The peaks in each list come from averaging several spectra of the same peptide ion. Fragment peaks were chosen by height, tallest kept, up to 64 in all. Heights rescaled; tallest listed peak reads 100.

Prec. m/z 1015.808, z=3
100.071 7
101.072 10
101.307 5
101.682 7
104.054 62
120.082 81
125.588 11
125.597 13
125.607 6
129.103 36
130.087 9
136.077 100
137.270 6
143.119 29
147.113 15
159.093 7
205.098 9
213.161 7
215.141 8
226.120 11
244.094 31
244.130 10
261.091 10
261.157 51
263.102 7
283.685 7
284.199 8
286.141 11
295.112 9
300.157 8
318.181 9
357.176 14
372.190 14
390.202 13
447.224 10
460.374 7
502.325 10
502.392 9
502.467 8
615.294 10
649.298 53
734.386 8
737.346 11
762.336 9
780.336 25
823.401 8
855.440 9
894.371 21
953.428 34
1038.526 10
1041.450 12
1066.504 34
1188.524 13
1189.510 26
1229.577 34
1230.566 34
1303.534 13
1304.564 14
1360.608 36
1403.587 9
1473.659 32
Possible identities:
1. FGLEYDLDIYMIVAVDFFNMGAMENK [0.99]
Modified residues: none
Theoretical neutral mass: 3044.4010 Da
Share of listed intensity explained: 75%
Source protein: Aminopeptidase N (pepN, P04825)
Position in protein: 241-266
Marked peaks:
ion	m/z
imm. Y	136.08
imm. F	120.08
imm. M	104.05
y6	649.30
y2	261.16
y1-H2O	129.10
b11	1360.61
b8	953.43
b10 isotope	1230.57
b10	1229.58
b9	1066.50
int(EN)	244.09
y7	780.34
y8	894.37
y1	147.11
y3-H2O	372.19
y3	390.20
y11	1303.53
y10	1188.52
y9	1041.45
int(AVD)	286.14
y13^2+	737.35
y2-NH3	244.13
a9	1038.53
int(ME)	261.09
b4	447.22
b3	318.18
b2	205.10
y1-NH3	130.09
y7-H2O	762.34
int(YM)	295.11
int(IVA)	284.20
int(GLE)	300.16
int(DF)	263.10
int(IV)	213.16

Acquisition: Sample species: Escherichia coli. Fragmentation technique: HCD.